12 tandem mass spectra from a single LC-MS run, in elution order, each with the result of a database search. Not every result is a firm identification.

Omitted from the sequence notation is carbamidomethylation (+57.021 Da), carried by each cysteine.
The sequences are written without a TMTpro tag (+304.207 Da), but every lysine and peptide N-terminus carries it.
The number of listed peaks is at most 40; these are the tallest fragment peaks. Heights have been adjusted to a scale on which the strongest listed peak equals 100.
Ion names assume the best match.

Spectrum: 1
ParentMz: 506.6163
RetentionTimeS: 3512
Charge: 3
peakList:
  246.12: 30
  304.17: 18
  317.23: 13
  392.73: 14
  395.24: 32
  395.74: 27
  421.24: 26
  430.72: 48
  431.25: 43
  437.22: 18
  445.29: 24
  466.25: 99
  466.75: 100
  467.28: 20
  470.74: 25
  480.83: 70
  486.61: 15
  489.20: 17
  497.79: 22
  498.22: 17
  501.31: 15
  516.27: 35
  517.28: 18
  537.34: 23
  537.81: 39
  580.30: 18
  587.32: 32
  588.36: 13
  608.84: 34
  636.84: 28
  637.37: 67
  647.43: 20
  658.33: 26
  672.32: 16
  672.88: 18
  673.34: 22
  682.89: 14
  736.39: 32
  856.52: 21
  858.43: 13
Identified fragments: {"246.12": "y2 +AR", "317.23": "y3 +A", "445.29": "y4 +Q", "516.27": "y5 +A", "587.32": "y6 +A", "658.33": "y7 +A", "647.43": "b4", "430.72": "b7++ +AAA", "466.75": "b8++ +A", "537.34": "b10++ +AA", "636.84": "b12++ +QA", "672.32": "b13++ +A", "588.36": "y6 13C"}
Leading candidate: EAAAAAAAAAQAAR (confidence 90%)
Precursor mass error: -0.8 ppm
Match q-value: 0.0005

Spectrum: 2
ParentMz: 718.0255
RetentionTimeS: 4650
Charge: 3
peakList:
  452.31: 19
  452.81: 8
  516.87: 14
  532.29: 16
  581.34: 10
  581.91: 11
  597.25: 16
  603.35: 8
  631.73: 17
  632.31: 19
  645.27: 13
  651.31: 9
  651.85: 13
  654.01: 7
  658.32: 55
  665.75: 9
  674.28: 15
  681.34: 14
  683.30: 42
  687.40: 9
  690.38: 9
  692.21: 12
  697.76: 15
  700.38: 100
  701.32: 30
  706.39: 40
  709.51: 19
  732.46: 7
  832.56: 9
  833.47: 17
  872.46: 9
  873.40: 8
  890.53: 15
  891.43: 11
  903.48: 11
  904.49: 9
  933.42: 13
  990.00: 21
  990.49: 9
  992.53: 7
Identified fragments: {"732.46": "y6", "833.47": "y7 +T", "890.53": "y8 +G", "832.56": "b5", "903.48": "b6 +A", "581.34": "b8++ +EE", "891.43": "y8 13C"}
Leading candidate: DIADLAEETGTDEEALR (confidence 90%)
Precursor mass error: +2.0 ppm
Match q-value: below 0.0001

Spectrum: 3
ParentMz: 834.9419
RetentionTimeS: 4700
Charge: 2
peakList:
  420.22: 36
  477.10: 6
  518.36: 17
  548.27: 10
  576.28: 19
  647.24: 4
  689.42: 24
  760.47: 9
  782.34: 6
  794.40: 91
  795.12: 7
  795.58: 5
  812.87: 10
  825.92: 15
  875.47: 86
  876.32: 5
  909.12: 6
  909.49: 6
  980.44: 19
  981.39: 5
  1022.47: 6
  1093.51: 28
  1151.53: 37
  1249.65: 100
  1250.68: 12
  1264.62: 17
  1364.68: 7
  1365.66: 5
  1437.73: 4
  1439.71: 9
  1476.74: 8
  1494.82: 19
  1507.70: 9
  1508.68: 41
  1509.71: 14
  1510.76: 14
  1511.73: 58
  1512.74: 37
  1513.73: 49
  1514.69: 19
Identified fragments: {"518.36": "y4", "647.24": "y5 +E", "794.40": "y6 +F", "909.49": "y7 +D", "980.44": "y8 +A", "1093.51": "y9 +I", "1249.65": "y11 +GV", "420.22": "b1 +D", "576.28": "b3 +GV", "689.42": "b4 +I", "760.47": "b5 +A", "875.47": "b6 +D", "1022.47": "b7 +F", "1151.53": "b8 +E", "1264.62": "b9 +I", "1494.82": "b11 +TE", "1476.74": "b11-H2O", "548.27": "a3", "825.92": "precursor-H2O++", "876.32": "b6 13C", "981.39": "y8 13C", "1250.68": "y11 13C"}
Leading candidate: DGVIADFEITER (confidence 99%)
Precursor mass error: +0.1 ppm
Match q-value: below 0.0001

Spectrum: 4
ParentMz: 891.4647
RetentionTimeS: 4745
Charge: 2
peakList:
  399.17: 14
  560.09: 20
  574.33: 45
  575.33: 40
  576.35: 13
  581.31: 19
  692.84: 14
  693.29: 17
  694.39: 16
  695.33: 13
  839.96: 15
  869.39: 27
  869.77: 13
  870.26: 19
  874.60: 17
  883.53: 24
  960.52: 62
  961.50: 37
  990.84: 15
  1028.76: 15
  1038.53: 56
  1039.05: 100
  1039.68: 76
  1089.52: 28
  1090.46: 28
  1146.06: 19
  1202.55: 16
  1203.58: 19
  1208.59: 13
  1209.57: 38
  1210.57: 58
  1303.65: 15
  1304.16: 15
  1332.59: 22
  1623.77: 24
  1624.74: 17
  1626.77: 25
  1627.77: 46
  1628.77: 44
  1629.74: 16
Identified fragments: {"574.33": "y6", "581.31": "b2 +FE", "1208.59": "b9"}
Leading candidate: FEIGGPMGDAGLTGR (confidence 60%); another sequence or form (confidence 40%)

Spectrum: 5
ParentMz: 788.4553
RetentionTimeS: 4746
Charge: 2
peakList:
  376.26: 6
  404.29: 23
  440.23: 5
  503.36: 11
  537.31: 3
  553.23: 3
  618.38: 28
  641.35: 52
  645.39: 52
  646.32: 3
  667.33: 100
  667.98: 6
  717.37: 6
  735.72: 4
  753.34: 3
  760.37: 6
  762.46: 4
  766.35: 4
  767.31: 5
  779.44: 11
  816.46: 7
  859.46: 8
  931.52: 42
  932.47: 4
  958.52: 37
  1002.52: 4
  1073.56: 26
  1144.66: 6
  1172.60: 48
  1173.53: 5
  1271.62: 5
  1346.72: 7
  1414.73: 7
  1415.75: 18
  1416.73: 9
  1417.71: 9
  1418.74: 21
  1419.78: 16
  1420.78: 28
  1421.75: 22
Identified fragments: {"645.39": "y7", "760.37": "y8 +D", "859.46": "y9 +V", "958.52": "y10 +V", "1073.56": "y11 +D", "537.31": "y11++", "1172.60": "y12 +V", "404.29": "b1 +V", "618.38": "b3 +VD", "717.37": "b4 +V", "816.46": "b5 +V", "931.52": "b6 +D", "1002.52": "b7 +A", "1144.66": "b9 +AA", "376.26": "a1", "503.36": "b2 or y5", "779.44": "precursor-H2O++", "646.32": "y7 13C", "932.47": "b6 13C", "1173.53": "y12 13C"}
Leading candidate: VVDVVDAAAGTVR (confidence 99%)
Precursor mass error: +0.5 ppm
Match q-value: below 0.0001

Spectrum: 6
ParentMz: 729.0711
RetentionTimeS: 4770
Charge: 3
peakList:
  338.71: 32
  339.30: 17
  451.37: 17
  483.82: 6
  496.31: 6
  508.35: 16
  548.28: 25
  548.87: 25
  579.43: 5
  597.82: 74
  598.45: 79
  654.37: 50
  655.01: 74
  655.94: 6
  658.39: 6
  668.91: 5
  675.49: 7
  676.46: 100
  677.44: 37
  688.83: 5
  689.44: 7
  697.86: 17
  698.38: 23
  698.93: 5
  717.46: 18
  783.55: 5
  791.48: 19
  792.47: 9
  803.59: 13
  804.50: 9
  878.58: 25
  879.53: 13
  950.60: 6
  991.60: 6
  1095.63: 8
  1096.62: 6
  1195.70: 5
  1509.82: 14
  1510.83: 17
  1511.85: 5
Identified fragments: {"451.37": "y1 +K", "579.43": "y2 +Q", "676.46": "y3 +P", "338.71": "y3++", "791.48": "y4 +D", "878.58": "y5 +S", "991.60": "y6 +L", "496.31": "y6++", "803.59": "b5", "483.82": "b6++ +Y", "1095.63": "b7 +E", "548.28": "b7++", "597.82": "b8++ +V", "654.37": "b9++ +L", "697.86": "b10++ +S", "1509.82": "b11 +D", "658.39": "y3-H2O", "688.83": "b10-H2O++", "677.44": "y3 13C", "792.47": "y4 13C", "879.53": "y5 13C", "1096.62": "b7 13C"}
Leading candidate: EINAAYEVLSDPQK (confidence 99%)
Precursor mass error: -0.4 ppm
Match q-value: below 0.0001

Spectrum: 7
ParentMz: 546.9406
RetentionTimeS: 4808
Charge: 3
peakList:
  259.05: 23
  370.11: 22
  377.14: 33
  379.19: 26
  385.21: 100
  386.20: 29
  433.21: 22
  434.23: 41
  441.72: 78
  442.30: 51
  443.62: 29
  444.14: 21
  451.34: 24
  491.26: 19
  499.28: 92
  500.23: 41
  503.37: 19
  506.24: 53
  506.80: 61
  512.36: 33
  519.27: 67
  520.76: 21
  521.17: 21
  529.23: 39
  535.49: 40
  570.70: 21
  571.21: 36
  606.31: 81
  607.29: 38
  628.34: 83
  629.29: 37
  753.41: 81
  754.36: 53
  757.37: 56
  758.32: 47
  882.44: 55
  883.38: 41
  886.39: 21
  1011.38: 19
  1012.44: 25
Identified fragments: {"385.21": "y3 +PLR", "499.28": "y4 +N", "628.34": "y5 +E", "757.37": "y6 +E", "379.19": "y6++", "886.39": "y7 +E", "443.62": "y7++", "491.26": "b1 +W", "606.31": "b2 +D", "753.41": "b3 +F", "882.44": "b4 +E", "1011.38": "b5 +E", "506.24": "b5++", "571.21": "b6++ +E", "370.11": "y6-H2O++", "386.20": "y3 13C", "500.23": "y4 13C", "607.29": "b2 13C", "629.29": "y5 13C"}
Leading candidate: WDFEEENPLR (confidence 99%)
Precursor mass error: -0.6 ppm
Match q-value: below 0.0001

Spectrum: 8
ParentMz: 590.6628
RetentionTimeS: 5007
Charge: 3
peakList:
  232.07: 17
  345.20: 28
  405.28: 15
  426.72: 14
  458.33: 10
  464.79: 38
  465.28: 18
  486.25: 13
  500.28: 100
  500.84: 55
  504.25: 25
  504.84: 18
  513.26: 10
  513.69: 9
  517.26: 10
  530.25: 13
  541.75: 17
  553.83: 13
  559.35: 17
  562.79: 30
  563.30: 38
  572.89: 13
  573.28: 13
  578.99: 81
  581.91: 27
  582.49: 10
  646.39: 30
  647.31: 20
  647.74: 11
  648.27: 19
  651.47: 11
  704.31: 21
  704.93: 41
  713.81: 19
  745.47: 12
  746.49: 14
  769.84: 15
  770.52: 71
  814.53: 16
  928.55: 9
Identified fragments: {"232.07": "y2 +GR", "345.20": "y3 +L", "458.33": "y4 +L", "559.35": "y5 +T", "646.39": "y6 +S", "745.47": "y7 +V", "513.26": "b7++", "562.79": "b8++ +V", "713.81": "b11++ +STL", "769.84": "b12++ +L", "500.84": "y10-H2O++", "504.25": "b7-H2O++", "553.83": "b8-H2O++"}
Leading candidate: FTQAGSEVSTLLGR (confidence 99%)
Precursor mass error: +1.2 ppm
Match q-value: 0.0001

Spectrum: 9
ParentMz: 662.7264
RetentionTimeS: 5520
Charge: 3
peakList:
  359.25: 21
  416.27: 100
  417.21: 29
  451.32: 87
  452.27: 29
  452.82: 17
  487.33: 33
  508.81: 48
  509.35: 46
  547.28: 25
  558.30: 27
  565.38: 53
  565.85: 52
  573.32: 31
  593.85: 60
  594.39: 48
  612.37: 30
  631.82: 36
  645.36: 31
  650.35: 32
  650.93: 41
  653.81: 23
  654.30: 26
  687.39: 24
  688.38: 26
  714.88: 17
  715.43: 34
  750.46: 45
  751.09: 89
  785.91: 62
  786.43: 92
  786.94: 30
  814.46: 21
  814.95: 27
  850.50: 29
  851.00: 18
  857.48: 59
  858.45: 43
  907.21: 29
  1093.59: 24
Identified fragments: {"359.25": "y3 +ALR", "416.27": "y4 +G", "487.33": "y5 +A", "558.30": "y6 +A", "687.39": "y7 +E", "857.48": "y9 +GL", "508.81": "b9++", "565.38": "b10++ +L", "593.85": "b11++ +G", "650.35": "b12++ +L", "714.88": "b13++ +E", "750.46": "b14++ +A", "786.43": "b15++ +A", "814.95": "b16++ +G", "417.21": "y4 13C"}
Leading candidate: TGAVVGGGLLGLEAAGALR (confidence 90%)
Precursor mass error: -1.0 ppm
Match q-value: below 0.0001

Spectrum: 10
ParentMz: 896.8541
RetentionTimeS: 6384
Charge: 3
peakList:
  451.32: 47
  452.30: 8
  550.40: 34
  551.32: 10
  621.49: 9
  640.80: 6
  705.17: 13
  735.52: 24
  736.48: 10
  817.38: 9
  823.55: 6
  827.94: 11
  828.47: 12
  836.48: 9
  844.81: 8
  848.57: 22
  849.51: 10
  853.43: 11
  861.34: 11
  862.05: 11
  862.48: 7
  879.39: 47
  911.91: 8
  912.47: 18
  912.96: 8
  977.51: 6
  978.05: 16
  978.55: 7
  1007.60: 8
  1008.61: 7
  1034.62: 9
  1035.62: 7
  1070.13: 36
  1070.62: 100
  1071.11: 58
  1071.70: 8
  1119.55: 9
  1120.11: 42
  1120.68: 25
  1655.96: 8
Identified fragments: {"451.32": "y1 +K", "550.40": "y2 +V", "621.49": "y3 +A", "735.52": "y4 +N", "848.57": "y5 +L", "1007.60": "b6", "640.80": "b10++", "827.94": "b13++ +FDI", "977.51": "b16++ +SVL", "1070.13": "b18++ +NA", "1120.11": "b19++ +V", "705.17": "b11-H2O++ or y10++", "912.47": "b15-H2O++ or b15-NH3++", "1034.62": "y7 or b17++", "452.30": "y1 13C", "551.32": "y2 13C", "736.48": "y4 13C", "849.51": "y5 13C"}
Leading candidate: VLVYDLGGGTFDISVLNAVK (confidence 90%)
Precursor mass error: +0.4 ppm
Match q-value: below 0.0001

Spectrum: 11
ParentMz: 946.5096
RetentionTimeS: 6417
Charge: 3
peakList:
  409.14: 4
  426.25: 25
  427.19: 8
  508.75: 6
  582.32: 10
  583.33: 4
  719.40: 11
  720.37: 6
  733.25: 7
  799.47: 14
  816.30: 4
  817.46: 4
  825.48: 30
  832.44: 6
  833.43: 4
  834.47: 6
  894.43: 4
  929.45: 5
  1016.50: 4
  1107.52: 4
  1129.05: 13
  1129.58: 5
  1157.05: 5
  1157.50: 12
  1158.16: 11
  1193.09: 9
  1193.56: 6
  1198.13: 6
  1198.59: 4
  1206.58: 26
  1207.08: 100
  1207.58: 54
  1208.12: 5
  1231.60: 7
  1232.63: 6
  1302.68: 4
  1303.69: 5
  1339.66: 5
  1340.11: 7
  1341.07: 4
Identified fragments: {"426.25": "y4", "582.32": "y6 +GV", "719.40": "y7 +H", "832.44": "y8 +L", "1016.50": "y10 +AL", "508.75": "y10++", "1302.68": "y13 +ATN", "733.25": "b4", "834.47": "b5 +T", "1107.52": "b7 +LC", "1129.05": "b18++", "1157.50": "b19++ +G", "1207.08": "b20++ +V", "1303.69": "b22++ +PP", "409.14": "y4-NH3", "929.45": "b6-H2O", "427.19": "y4 13C", "583.33": "y6 13C", "720.37": "y7 13C"}
Leading candidate: ADEITLCVSELATNALLHGVPPGR (confidence 99%)
Precursor mass error: -0.3 ppm
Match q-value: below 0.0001

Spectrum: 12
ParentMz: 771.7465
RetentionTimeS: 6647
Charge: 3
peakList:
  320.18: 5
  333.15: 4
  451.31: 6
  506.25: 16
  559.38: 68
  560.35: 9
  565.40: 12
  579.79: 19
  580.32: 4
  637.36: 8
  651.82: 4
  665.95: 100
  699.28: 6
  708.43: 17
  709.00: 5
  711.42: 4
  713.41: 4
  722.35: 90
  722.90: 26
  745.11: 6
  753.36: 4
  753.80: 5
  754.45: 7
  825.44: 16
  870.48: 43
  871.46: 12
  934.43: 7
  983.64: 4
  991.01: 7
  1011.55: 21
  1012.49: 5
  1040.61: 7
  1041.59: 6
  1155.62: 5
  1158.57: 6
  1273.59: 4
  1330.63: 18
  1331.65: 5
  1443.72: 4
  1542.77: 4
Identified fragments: {"333.15": "y3 +TGR", "559.38": "y5 +LL", "870.48": "y8 +VPD", "983.64": "y9 +I", "1040.61": "y10 +G", "1155.62": "y11 +D", "651.82": "y12++ +F", "745.11": "y13++ +W", "565.40": "b2 +M[Oxidation]L", "825.44": "b4 +PY", "1011.55": "b5 +W", "506.25": "b5++", "1158.57": "b6 +F", "579.79": "b6++", "1273.59": "b7 +D", "1330.63": "b8 +G", "665.95": "b8++", "1443.72": "b9 +I", "722.35": "b9++", "1542.77": "b10 +V", "934.43": "b13++ +PDL", "991.01": "b14++ +L", "753.36": "y7-H2O", "754.45": "y7-NH3", "713.41": "b9-H2O++", "560.35": "y5 13C", "871.46": "y8 13C", "1012.49": "b5 13C", "1331.65": "b8 13C"}
Leading candidate: M[Oxidation]LPYWFDGIVPDLLTGR (confidence 99%)
Precursor mass error: -1.0 ppm
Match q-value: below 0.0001

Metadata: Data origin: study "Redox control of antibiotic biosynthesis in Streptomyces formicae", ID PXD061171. Source species: Streptomyces formicae. Sample details: material: whole-cell biomass; medium: SFM agar; time: 5 days growth. enzyme=trypsin. Mass spectrometer Orbitrap Eclipse, fragmentation CID. Fragment m/z values are accurate only to about 0.5.